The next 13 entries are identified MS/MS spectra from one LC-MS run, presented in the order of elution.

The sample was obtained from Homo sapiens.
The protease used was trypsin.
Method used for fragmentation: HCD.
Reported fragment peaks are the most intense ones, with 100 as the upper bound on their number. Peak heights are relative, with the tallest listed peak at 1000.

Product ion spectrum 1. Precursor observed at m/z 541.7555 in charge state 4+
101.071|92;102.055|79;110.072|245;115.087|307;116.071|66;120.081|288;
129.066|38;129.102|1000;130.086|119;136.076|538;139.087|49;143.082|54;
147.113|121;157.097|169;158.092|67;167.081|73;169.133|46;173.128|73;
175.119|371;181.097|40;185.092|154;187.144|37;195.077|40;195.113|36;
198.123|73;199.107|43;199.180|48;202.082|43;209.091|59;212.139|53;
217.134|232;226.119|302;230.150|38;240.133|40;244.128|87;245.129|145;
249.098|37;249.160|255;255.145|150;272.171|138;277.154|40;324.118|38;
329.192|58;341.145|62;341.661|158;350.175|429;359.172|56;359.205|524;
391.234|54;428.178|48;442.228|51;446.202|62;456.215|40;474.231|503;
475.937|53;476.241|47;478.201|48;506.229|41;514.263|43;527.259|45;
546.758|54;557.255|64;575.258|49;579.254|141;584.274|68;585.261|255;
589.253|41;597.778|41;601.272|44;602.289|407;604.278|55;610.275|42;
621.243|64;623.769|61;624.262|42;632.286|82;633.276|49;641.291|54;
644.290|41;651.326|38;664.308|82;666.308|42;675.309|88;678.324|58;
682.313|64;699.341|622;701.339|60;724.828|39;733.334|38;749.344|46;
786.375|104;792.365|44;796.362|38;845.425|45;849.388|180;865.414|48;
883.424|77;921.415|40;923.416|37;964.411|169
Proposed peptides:
  KTEM(ox)DKSPFNSPSPQDSPR, 99%
Bond coverage: 12 of 18 | Protein match: Nuclear factor 1 C-type (NFIC, P08651) | Residues: 327-345 | Residues the ladder does not order: K1-T2, E3-M4, D5-K6, S7-N10
Peaks accounted for: 699.341 y6 | 359.205 y3 | 474.231 y4 | 350.175 y6++ | 602.289 y5 | 175.119 y1 | 226.119 internal PQ | 120.081 F immonium | 585.261 y5-NH3 | 217.134 internal PF-CO | 157.097 internal SP-CO | 341.661 y6-NH3++ | 185.092 internal SP | 255.145 y2-NH3 | 245.129 internal PF | 272.171 y2 | 786.375 y7 | 101.071 Q immonium | 244.128 internal DK | 632.286 b11-H2O++ | 102.055 E immonium | 883.424 y8 | 167.081 internal SP-H2O | 198.123 internal PQ-CO | 584.274 y5-H2O | 158.092 y1-NH3 | 557.255 b5-CH4SO | 682.313 y6-NH3 | 341.145 internal PQD | 446.202 internal SPFN | 359.172 internal PFN | 641.291 b11++ | 212.139 b2-H2O | 442.228 b4-CH4SO | 428.178 internal SPQD | 865.414 y8-H2O | 749.344 b6 | 202.082 internal NS | 597.778 b10++ | 506.229 b4 | 456.215 y4-H2O | 724.828 b13-NH3++ | 230.150 b2 | 733.334 b13++

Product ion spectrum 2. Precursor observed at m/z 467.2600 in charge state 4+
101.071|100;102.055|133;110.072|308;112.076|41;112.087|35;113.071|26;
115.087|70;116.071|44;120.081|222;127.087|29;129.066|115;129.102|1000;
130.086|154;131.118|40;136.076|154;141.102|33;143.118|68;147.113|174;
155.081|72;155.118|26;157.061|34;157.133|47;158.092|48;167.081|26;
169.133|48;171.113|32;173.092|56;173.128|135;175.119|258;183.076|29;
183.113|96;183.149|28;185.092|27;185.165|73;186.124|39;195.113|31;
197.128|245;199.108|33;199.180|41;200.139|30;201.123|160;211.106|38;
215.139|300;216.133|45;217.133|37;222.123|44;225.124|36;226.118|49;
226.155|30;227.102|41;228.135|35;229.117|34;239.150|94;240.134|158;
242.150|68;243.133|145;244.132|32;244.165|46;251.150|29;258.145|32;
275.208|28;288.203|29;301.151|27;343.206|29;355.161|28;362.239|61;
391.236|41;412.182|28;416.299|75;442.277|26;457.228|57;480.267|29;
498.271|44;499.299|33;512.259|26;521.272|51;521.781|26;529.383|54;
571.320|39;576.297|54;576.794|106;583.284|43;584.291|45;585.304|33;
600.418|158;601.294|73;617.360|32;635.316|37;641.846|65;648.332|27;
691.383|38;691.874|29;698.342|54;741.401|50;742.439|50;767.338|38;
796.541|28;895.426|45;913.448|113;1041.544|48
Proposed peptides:
  EIIEVLQKGDGNAHSKK, 99%
Bond coverage: 11 of 16 | Protein match: Pumilio homolog 3 (PUM3, Q15397) | Residues: 457-473 | Residues the ladder does not order: E1-I2, I3-E4, G9-D10, G11-A13
Peaks accounted for: 129.102 y1-H2O | 110.072 H immonium | 215.139 a2 | 147.113 y1 | 130.086 y1-NH3 | 243.133 b2 | 102.055 a1 | 913.448 y9 | 576.794 y11-NH3++ | 101.071 Q immonium | 641.846 y12++ | 362.239 y3 | 457.228 y9++ | 576.297 y11-H2O++ | 521.272 y10++ | 741.401 y7 | 1041.544 y10 | 691.383 y13++ | 225.124 b2-H2O | 585.304 y11++ | 499.299 y4 | 275.208 y2 | 301.151 internal KGD

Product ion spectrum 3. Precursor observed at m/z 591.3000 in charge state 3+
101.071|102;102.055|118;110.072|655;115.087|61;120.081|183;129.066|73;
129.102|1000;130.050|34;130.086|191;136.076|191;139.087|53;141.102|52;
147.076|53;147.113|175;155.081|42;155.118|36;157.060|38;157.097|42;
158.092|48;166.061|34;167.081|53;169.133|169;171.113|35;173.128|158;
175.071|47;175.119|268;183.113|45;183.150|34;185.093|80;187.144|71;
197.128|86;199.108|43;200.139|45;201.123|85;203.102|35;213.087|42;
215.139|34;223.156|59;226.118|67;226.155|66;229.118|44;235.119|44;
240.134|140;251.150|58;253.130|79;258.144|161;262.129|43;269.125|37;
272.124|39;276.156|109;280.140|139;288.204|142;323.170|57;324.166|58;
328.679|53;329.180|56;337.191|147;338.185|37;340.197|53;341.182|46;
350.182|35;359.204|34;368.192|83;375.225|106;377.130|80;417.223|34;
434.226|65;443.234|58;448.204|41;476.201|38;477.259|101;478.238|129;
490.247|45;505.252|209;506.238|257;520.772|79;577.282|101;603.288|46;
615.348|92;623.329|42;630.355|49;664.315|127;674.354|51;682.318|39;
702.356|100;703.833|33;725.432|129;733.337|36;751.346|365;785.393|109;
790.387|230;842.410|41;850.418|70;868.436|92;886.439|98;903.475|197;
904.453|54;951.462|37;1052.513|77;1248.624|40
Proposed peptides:
  QGTVHPVTTVSSSDVEK via the M+1 peak, 90%
Bond coverage: 11 of 16 | Protein match: Protein mono-ADP-ribosyltransferase PARP12 (PARP12, Q9H0J9) | Residues: 394-410 | Residues the ladder does not order: Q1-H5, P6-V7
Peaks accounted for: 129.102 y1-H2O | 110.072 H immonium | 751.346 y7 | 506.238 b5-NH3 | 505.252 b5-H2O | 903.475 b9-H2O | 130.086 y1-NH3 | 147.113 y1 | 258.144 y2-H2O | 280.140 y5-H2O++ | 664.315 y6 | 102.055 E immonium | 276.156 y2 | 375.225 y3 | 101.071 a1 | 577.282 y5 | 702.356 b7-NH3 | 368.192 b4-H2O | 377.130 internal SSSD | 253.130 b5-H2O++ | 1052.513 y10 | 850.418 y8 | 904.453 b9-NH3 | 158.092 a2 | 603.288 b6-NH3 | 490.247 y4 | 1248.624 y12 | 951.462 y9 | 338.185 internal TVH | 269.125 b3-H2O | 733.337 y7-H2O

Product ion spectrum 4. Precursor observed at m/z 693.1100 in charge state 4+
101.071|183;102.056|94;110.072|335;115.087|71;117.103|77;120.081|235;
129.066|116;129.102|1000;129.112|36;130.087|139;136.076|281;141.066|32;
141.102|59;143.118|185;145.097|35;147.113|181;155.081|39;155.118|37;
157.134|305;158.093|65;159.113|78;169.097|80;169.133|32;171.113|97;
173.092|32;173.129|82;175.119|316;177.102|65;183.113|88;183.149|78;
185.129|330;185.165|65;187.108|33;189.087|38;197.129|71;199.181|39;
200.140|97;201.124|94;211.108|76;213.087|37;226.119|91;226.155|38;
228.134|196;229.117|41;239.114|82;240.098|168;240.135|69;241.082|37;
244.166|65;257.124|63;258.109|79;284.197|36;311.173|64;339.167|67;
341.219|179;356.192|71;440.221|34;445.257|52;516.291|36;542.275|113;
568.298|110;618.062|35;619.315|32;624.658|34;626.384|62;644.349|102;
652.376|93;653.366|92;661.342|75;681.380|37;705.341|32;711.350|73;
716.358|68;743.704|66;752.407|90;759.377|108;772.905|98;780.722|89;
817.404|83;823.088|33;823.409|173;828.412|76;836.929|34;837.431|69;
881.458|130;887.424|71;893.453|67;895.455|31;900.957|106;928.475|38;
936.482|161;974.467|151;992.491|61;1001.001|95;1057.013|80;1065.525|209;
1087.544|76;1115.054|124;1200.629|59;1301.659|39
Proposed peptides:
  LAVQQVEEAQQLREHQEALHQQR via the M+1 peak, 85%
Bond coverage: 15 of 22 | Protein match: Golgi integral membrane protein 4 (GOLIM4, O00461) | Residues: 416-438 | Residues the ladder does not order: L1-A2, R13-Q16, H20-Q22
Peaks accounted for: 110.072 H immonium | 185.129 b2 | 175.119 y1 | 157.134 a2 | 1065.525 y17++ | 101.071 Q immonium | 936.482 y15++ | 881.458 y7 | 1115.054 y18++ | 568.298 y4 | 900.957 y14++ | 772.905 y12++ | 1001.001 y16++ | 102.056 E immonium | 752.407 y6 | 1057.013 y17-NH3++ | 828.412 y13-NH3++ | 356.192 internal VQQ | 837.431 y13++ isotope | 716.358 y11++ | 743.704 y18+++ | 158.093 y1-NH3 | 992.491 y8-NH3 | 681.380 y5 | 129.112 R immonium | 284.197 b3 | 624.658 y15+++ | 836.929 y13++

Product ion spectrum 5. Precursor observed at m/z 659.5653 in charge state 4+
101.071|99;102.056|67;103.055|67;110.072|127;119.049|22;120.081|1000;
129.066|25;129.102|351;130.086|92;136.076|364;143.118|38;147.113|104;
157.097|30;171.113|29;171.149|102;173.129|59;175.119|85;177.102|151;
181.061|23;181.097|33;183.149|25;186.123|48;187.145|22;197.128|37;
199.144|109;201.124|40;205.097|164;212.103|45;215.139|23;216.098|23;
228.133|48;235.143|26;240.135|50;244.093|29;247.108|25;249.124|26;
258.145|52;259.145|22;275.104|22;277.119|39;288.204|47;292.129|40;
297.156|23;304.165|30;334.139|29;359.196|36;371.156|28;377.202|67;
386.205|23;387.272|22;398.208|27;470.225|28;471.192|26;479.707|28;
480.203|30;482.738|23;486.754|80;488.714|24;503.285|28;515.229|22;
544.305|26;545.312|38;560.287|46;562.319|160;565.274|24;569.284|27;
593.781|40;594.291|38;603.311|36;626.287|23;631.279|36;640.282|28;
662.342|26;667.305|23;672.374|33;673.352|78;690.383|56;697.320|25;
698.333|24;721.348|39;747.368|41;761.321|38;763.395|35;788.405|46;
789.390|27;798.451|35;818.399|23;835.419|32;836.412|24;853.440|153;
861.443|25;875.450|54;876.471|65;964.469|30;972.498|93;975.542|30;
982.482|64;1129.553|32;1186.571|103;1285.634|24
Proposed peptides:
  FGVQM(ox)DRVDQSAVGFEYQGKTEK, 99%
Bond coverage: 12 of 22 | Protein match: Src substrate cortactin (CTTN, Q14247) | Residues: 125-147 | Residues the ladder does not order: F1-G2, Q4-S11, G19-K20, T21-E22
Peaks accounted for: 120.081 F immonium | 136.076 Y immonium | 129.102 y1-H2O | 205.097 b2 | 562.319 y5 | 853.440 y7 | 177.102 a2 | 147.113 y1 | 1186.571 y10 | 101.071 Q immonium | 130.086 y1-NH3 | 673.352 y6-NH3 | 377.202 y3 | 102.056 E immonium | 982.482 y8 | 690.383 y6 | 258.145 y2-H2O | 186.123 internal GK | 228.133 internal VQ | 292.129 internal YQ | 593.781 y10++ | 277.119 internal FE | 143.118 internal AV-CO | 359.196 y3-H2O | 631.279 b11-H2O++ | 672.374 y6-H2O | 835.419 y7-H2O | 1129.553 y9 | 304.165 b3 | 157.097 internal GV | 964.469 y8-H2O | 171.113 internal AV | 244.093 internal DQ | 334.139 internal GFE | 640.282 b11++ | 544.305 y5-H2O | 249.124 internal FE-CO | 1285.634 y11 | 565.274 y9++ | 836.412 y7-NH3 | 482.738 y8-H2O++ | 386.205 internal QSAV | 216.098 internal QS

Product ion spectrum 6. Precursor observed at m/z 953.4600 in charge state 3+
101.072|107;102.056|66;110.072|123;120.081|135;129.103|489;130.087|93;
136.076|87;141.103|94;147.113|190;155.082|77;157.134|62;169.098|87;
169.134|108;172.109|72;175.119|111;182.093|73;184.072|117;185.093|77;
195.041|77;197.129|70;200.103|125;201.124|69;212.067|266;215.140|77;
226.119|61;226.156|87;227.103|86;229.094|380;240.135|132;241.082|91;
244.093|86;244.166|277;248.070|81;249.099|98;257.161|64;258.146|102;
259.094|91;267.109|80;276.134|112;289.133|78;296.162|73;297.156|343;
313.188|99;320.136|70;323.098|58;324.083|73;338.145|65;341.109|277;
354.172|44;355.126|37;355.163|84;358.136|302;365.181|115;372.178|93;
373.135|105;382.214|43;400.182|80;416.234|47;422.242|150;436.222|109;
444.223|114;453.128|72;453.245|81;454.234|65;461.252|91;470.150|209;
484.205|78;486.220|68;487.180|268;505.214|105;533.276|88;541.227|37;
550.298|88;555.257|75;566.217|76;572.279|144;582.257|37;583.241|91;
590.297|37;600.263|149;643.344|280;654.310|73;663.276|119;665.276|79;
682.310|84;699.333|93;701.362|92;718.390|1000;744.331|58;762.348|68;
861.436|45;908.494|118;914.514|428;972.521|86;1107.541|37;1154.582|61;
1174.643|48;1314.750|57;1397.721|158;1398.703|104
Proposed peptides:
  NNEELVVSASC(cam)KEPEQEPVPAQFQK via the M+1 peak, 90%
Bond coverage: 11 of 24 | Protein match: Zinc finger protein 512 (ZNF512, Q96ME7) | Residues: 530-554 | Residues the ladder does not order: V7-E13, P14-E17, P18-V19, P20-A21, F23-Q24
Peaks accounted for: 718.390 y6 | 129.103 y1-H2O | 914.514 y8 | 229.094 b2 | 297.156 internal PAQ | 358.136 b3 | 341.109 b3-NH3 | 487.180 b4 | 212.067 b2-NH3 | 470.150 b4-NH3 | 147.113 y1 | 1397.721 y12 | 422.242 y3 | 600.263 b5 | 120.081 F immonium | 444.223 internal PAQF | 101.072 Q immonium | 373.135 internal NEE | 258.146 y2-NH3 | 372.178 internal EEL | 130.087 y1-NH3 | 699.333 b6 | 701.362 y6-NH3 | 583.241 b5-NH3 | 550.298 y4 | 533.276 y4-NH3 | 355.163 internal PEQ | 682.310 b6-NH3 | 484.205 internal EPEQ | 486.220 internal NEEL | 102.056 E immonium | 454.234 internal QEPV | 257.161 y2-H2O | 1154.582 y10-NH3 | 582.257 b5-H2O | 355.126 internal NEE-H2O

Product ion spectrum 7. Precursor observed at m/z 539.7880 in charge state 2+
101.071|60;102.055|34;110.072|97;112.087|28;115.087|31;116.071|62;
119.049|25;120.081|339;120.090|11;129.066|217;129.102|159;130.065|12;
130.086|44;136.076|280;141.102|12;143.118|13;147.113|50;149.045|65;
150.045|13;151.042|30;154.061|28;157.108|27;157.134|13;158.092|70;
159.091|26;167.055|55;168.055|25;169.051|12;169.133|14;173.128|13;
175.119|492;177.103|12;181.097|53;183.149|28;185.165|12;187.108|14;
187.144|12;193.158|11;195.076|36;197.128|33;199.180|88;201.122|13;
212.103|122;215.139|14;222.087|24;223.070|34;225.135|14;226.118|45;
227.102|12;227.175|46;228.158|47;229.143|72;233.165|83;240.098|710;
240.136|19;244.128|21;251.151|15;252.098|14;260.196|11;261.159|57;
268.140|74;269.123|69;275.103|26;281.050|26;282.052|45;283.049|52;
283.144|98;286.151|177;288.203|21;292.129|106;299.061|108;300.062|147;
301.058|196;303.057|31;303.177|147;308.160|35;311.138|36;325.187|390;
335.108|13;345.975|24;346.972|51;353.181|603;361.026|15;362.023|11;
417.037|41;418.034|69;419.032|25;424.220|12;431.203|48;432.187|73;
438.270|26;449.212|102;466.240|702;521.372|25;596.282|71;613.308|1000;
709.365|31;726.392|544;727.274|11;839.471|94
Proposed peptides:
  (pyro)-QQILFYQR, 99%
Bond coverage: 6 of 7 | Protein match: Sorting nexin-33 (SNX33, Q8WV41) | Residues: 552-559 | Residues the ladder does not order: Q1-Q2
Peaks accounted for: 613.308 y4 | 240.098 b2 | 466.240 y3 | 353.181 b3 | 726.392 y5 | 175.119 y1 | 325.187 a3 | 120.081 F immonium | 136.076 Y immonium | 286.151 y2-NH3 | 303.177 y2 | 212.103 a2 | 292.129 internal YQ | 449.212 y3-NH3 | 283.144 internal FY-CO | 839.471 y6 | 199.180 internal IL-CO | 233.165 internal LF-CO | 596.282 y4-NH3 | 158.092 y1-NH3 | 101.071 Q immonium | 261.159 internal LF | 227.175 internal IL | 311.138 internal FY | 223.070 b2-NH3 | 709.365 y5-NH3 | 112.087 R-NH3 immonium | 157.108 y1-H2O | 222.087 b2-H2O | 424.220 internal LFY

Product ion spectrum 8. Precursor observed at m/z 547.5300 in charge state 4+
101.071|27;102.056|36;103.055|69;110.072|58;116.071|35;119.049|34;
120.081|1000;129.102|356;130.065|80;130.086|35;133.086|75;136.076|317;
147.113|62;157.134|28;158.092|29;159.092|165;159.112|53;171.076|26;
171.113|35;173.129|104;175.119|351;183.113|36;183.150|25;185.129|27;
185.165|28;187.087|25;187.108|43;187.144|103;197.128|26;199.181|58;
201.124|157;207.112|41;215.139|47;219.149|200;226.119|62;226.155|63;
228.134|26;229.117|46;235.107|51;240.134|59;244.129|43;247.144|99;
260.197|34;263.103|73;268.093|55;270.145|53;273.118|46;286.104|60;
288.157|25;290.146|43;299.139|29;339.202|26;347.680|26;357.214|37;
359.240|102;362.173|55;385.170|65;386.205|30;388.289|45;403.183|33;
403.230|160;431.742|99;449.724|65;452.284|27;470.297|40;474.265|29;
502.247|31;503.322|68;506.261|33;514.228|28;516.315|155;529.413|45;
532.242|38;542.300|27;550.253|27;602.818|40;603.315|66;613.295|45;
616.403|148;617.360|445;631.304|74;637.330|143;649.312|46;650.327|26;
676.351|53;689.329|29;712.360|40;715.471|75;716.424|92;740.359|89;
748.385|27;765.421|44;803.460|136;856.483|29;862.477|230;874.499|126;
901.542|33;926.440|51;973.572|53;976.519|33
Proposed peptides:
  FKYYSFFDLNPKYDAIR, 99%
Bond coverage: 10 of 16 | Protein match: Fermitin family homolog 2 (FERMT2, Q96AC1) | Residues: 274-290 | Residues the ladder does not order: F1-S5, D8-L9, A15-I16
Peaks accounted for: 120.081 F immonium | 175.119 y1 | 136.076 Y immonium | 862.477 y7 | 637.330 y5 | 359.240 y3 | 431.742 y7++ | 676.351 y11++ | 765.421 y6 | 602.818 y10++ | 976.519 y8 | 158.092 y1-NH3 | 474.265 y4 | 689.329 b5

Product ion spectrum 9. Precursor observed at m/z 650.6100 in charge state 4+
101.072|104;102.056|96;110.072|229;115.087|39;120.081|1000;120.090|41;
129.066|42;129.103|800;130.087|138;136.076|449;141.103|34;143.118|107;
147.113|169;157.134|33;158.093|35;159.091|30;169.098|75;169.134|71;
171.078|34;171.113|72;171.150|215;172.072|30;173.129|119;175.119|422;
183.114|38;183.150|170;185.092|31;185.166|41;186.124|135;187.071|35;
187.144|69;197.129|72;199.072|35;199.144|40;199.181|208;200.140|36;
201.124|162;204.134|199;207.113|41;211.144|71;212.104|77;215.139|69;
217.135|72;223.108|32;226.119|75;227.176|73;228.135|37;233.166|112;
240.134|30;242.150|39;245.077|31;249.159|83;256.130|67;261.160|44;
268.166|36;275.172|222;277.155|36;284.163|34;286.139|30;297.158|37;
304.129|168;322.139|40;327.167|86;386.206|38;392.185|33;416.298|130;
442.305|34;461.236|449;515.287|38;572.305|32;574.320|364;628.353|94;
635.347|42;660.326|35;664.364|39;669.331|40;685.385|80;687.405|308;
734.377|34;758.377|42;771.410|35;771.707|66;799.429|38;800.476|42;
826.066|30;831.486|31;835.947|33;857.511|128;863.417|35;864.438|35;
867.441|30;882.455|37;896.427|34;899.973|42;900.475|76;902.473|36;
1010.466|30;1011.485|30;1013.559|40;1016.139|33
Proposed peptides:
  GKELSGLGSALKNPFGNAGLLLGEAGK via the M+1 peak, 85%
Bond coverage: 16 of 26 | Protein match: Very long-chain specific acyl-CoA dehydrogenase, mitochondrial (ACADVL, P49748) | Residues: 481-507 | Residues the ladder does not order: G1-K2, E3-S5, G8-A10, K12-N13, P14-N17, G23-E24
Peaks accounted for: 120.081 F immonium | 129.103 y1-H2O | 461.236 y5 | 574.320 y6 | 687.405 y7 | 275.172 y3 | 204.134 y2 | 147.113 y1 | 130.087 y1-NH3 | 186.124 b2 | 857.511 y9 | 102.056 E immonium | 628.353 b13++ | 685.385 b7 | 900.475 b10 | 169.098 b2-NH3 | 899.973 b19++ | 1013.559 b11 | 242.150 internal AGL | 386.206 y4-H2O | 515.287 b5 | 297.158 b3-H2O | 228.135 internal GLG | 835.947 b17++ | 572.305 b6

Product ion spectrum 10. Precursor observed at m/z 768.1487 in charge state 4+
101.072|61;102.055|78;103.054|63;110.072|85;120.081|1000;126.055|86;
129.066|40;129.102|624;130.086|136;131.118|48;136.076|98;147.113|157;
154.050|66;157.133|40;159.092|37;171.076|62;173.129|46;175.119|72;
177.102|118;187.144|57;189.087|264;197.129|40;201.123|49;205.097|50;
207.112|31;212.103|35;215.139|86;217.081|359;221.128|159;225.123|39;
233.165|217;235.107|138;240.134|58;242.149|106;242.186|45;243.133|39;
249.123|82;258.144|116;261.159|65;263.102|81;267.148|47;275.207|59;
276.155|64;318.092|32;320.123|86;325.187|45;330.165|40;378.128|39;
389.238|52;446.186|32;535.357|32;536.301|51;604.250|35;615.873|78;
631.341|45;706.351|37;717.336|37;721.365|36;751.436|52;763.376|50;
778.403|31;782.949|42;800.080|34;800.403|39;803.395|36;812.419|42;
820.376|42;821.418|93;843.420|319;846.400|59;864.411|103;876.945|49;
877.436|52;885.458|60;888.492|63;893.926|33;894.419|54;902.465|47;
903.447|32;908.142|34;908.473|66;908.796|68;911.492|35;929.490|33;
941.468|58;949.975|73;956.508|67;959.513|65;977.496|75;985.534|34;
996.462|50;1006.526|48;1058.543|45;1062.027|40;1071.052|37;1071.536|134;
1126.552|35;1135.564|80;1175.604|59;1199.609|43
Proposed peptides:
  SEIQTLKEEIEQSLTKRDEFEFLEK, 99%
Bond coverage: 16 of 24 | Protein match: E3 ubiquitin/ISG15 ligase TRIM25 (TRIM25, Q14258) | Residues: 286-310 | Residues the ladder does not order: S1-E2, Q4-L6, S13-L14, T15-D18, F20-E21
Peaks accounted for: 120.081 F immonium | 129.102 y1-H2O | 217.081 b2 | 189.087 a2 | 147.113 y1 | 130.086 y1-NH3 | 258.144 y2-H2O | 821.418 y13++ | 1135.564 y18++ | 102.055 E immonium | 949.975 y15++ | 276.155 y2 | 101.072 Q immonium | 885.458 y14++ | 941.468 y7 | 389.238 y3 | 536.301 y4 | 876.945 y14-NH3++ | 1006.526 y16++ | 1058.543 b9 | 1199.609 y19++ | 812.419 y6 | 330.165 b3 | 1062.027 y17-H2O++ | 1071.052 y17++ | 706.351 b12-NH3++ | 721.365 y11++ | 1126.552 y18-H2O++ | 911.492 b8-H2O | 800.080 y19+++ | 929.490 b8

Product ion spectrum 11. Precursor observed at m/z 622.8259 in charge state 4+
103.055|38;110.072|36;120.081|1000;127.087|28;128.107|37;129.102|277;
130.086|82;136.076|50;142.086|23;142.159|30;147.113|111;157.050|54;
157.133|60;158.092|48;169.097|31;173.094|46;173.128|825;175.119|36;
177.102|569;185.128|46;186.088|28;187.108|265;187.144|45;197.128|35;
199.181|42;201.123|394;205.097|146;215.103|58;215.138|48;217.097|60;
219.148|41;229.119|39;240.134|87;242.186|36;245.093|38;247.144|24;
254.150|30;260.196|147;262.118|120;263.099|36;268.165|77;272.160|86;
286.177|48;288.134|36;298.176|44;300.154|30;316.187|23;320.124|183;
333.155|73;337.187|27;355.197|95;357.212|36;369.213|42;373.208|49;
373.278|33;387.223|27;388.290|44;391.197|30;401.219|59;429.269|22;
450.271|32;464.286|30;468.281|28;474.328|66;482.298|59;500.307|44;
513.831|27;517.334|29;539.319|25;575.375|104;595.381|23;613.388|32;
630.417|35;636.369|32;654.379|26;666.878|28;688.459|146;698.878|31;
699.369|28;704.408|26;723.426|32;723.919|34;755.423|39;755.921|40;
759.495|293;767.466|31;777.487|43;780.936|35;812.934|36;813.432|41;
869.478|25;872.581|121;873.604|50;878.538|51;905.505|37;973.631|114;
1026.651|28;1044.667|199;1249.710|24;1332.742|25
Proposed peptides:
  GFDVFNALDLM(ox)ENKTFLEKLK, 99%
Bond coverage: 14 of 20 | Residues the ladder does not order: G1-F2, V4-A7, E12-K14
Peaks accounted for: 120.081 F immonium | 177.102 a2 | 129.102 y1-H2O | 320.124 b3 | 260.196 y2 | 205.097 b2 | 147.113 y1 | 130.086 y1-NH3 | 333.155 internal FNA | 878.538 y7 | 388.290 y3 | 500.307 y4-NH3 | 777.487 y6 | 813.432 y13++ isotope | 755.921 y12++ isotope | 755.423 y12++ | 812.934 y13++ | 242.186 y2-H2O | 630.417 y5 | 780.936 y13-CH4SO++ | 723.426 y12-CH4SO++ | 613.388 y5-NH3 | 698.878 y11++ | 300.154 internal ALD | 517.334 y4 | 666.878 y11-CH4SO++ | 869.478 y14++ | 1332.742 y11-CH4SO | 1249.710 y10

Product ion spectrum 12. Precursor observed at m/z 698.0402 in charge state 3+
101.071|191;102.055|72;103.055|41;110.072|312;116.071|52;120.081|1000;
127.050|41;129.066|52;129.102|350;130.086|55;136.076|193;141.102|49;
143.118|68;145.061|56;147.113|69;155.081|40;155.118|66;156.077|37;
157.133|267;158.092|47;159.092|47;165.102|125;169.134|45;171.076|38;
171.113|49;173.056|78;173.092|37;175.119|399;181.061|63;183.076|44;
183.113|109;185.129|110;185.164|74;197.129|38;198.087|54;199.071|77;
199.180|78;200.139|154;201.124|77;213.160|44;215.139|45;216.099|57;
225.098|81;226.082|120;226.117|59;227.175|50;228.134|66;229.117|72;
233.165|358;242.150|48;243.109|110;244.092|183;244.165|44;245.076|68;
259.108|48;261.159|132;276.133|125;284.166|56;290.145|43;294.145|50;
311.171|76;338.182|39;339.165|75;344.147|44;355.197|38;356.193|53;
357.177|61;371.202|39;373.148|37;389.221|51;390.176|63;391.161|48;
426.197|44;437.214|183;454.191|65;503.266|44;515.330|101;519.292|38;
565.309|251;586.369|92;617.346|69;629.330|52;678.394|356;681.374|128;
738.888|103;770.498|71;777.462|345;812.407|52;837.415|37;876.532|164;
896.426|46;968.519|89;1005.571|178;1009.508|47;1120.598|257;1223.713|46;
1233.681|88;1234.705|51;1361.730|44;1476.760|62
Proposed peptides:
  IFQNLN(deam)GALDEVVLKFDR, 99%
Bond coverage: 15 of 17 | Protein match: Multifunctional procollagen lysine hydroxylase and glycosyltransferase LH3 (PLOD3, O60568) | Residues: 218-235 | Residues the ladder does not order: I1-F2, G7-A8
Peaks accounted for: 120.081 F immonium | 175.119 y1 | 233.165 a2 | 678.394 y5 | 777.462 y6 | 157.133 internal AL-CO | 1120.598 y9 | 565.309 y4 | 101.071 Q immonium | 437.214 y3 | 244.092 internal N(deam)GA | 1005.571 y8 | 876.532 y7 | 200.139 internal NL-CO | 261.159 b2 | 681.374 y12++ | 276.133 internal FQ | 243.109 internal QN | 185.129 internal AL | 738.888 y13++ | 1233.681 y10 | 173.056 internal N(deam)G | 201.124 internal LN(deam)-CO | 185.164 internal VL-CO | 102.055 E immonium | 229.117 internal LN(deam) | 617.346 y10++ | 245.076 internal DE | 228.134 internal NL | 390.176 internal FQN | 1476.760 y13 | 357.177 internal LN(deam)GA | 145.061 internal N(deam)G-CO | 356.193 internal QNL | 129.066 internal GA | 389.221 b3 | 242.150 internal GAL | 158.092 y1-NH3 | 344.147 internal DEV | 1361.730 y12 | 503.266 b4 | 213.160 internal VL | 290.145 y2

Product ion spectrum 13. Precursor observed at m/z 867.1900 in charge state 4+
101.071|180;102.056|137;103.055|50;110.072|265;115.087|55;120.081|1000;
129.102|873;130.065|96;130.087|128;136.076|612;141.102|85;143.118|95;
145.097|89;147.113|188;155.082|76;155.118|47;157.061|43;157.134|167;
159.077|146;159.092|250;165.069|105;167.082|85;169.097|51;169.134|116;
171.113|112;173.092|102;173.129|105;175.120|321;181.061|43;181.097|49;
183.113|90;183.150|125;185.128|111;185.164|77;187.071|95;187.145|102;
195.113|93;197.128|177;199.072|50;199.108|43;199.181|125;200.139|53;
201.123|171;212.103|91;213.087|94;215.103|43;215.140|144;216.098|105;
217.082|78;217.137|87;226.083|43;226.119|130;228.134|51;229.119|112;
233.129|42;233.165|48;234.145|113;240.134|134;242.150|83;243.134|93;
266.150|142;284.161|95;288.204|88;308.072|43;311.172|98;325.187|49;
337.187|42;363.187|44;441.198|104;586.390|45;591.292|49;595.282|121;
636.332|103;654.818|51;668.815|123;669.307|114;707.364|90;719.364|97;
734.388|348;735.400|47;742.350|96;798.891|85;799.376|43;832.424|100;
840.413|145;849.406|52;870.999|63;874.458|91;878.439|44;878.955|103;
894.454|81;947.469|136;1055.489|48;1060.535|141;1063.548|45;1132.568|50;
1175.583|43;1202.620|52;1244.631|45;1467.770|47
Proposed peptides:
  KAEKDEM(ox)VGANFFLTLSTPPAAALDLQEVESK, 90%
Bond coverage: 13 of 31 | Protein match: Sorting nexin-18 (SNX18, Q96RF0) | Residues: 396-427 | Residues the ladder does not order: K1-A2, E3-N11, L16-T18, P19-A21, A22-L26, E28-V29
Peaks accounted for: 120.081 F immonium | 129.102 y1-H2O | 734.388 y14++ | 147.113 y1 | 101.071 Q immonium | 840.413 b15-H2O++ | 266.150 internal PPA | 102.056 E immonium | 240.134 internal PAA | 130.087 y1-NH3 | 668.815 b12++ | 595.282 b11++ | 234.145 y2 | 173.092 y3-H2O++ | 311.172 b3-H2O | 719.364 y6 | 742.350 b13++ | 183.113 b2-NH3 | 798.891 b14++ | 200.139 b2 | 1202.620 y11 | 849.406 b15++ | 228.134 internal VGA | 1132.568 b21++ | 591.292 y5 | 1467.770 y14 | 363.187 y3 | 337.187 internal PPAA